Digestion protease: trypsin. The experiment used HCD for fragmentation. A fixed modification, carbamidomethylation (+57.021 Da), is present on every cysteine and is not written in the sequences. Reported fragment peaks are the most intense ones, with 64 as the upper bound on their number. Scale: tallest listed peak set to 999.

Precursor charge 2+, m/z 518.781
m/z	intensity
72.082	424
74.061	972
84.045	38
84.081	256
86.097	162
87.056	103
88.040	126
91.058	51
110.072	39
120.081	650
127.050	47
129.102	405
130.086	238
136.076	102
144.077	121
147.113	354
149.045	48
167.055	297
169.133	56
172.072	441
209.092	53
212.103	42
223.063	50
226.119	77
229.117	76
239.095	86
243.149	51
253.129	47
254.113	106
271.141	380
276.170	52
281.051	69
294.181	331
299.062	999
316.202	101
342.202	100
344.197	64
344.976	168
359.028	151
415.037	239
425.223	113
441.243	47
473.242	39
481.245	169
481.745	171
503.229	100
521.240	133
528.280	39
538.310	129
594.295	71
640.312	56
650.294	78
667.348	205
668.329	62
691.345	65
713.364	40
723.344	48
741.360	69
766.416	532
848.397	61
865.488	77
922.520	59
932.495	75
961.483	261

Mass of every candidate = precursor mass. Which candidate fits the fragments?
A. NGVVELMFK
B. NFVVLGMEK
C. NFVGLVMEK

Answer: A

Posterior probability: 0.99
Labelled peaks: {"120.081": "immonium F", "766.416": "y6", "172.072": "b2", "72.082": "immonium V", "129.102": "y1-H2O", "271.141": "b3", "147.113": "y1", "294.181": "y2", "84.081": "immonium K-NH3", "130.086": "y1-NH3", "667.348": "y5", "481.245": "b5-H2O", "86.097": "immonium L/I", "521.240": "internal ELMF", "538.310": "y4", "144.077": "a2", "425.223": "y3", "254.113": "b3-NH3", "87.056": "a1", "342.202": "internal VEL", "865.488": "y7", "229.117": "internal VE", "276.170": "y2-H2O", "243.149": "a3", "253.129": "b3-H2O", "473.242": "internal VELM", "84.045": "immonium E-H2O"}